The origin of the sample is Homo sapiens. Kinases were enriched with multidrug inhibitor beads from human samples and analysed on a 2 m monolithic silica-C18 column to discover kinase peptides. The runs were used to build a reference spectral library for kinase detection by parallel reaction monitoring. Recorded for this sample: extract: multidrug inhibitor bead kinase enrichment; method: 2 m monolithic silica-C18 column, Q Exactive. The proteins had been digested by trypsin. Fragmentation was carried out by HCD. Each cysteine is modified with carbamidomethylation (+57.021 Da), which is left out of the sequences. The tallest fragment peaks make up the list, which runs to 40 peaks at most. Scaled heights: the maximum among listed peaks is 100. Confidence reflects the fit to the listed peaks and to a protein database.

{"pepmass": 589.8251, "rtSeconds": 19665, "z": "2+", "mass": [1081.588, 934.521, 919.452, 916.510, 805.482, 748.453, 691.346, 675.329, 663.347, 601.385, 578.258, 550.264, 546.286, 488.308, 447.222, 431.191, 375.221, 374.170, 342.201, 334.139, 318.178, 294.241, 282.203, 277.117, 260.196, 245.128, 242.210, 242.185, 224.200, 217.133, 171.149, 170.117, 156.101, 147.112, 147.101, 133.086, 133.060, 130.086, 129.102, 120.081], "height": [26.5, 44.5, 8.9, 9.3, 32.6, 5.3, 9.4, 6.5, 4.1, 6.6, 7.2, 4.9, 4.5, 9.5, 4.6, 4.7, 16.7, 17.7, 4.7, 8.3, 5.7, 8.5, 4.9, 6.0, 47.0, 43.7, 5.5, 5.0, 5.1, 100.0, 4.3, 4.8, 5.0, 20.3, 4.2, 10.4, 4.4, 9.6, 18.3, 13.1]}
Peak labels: 147.112 -> y1 +K, 260.196 -> y2 +L, 375.221 -> y3 +D, 488.308 -> y4 +I, 601.385 -> y5 +L, 748.453 -> y6 +F, 805.482 -> y7 +G, 934.521 -> y8 +E, 1081.588 -> y9 +F, 245.128 -> b2 +PF, 374.170 -> b3 +E, 431.191 -> b4 +G, 578.258 -> b5 +F, 691.346 -> b6 +L, 919.452 -> b8 +ID, 129.102 -> y1-18, 130.086 -> y1-17, 242.185 -> y2-18, 916.510 -> y8-18, 217.133 -> a2, 550.264 -> a5, 663.347 -> a6, 277.117 -> internal FE, 318.178 -> internal GFL, 334.139 -> internal FEG, 342.201 -> internal LID, 447.222 -> internal EGFL, 120.081 -> Imm-F
Putative peptide: PFEGFLIDLK, very strong, 99%
Modified residues: none
Calculated mass: 1177.6383 Da
Precursor mass error: -2.3 ppm
Share of listed intensity explained: 88%
Backbone bonds with an ion: 9 of 9
Organism: Homo sapiens
Observed mass: 1177.636 Da
Order taken from the database: none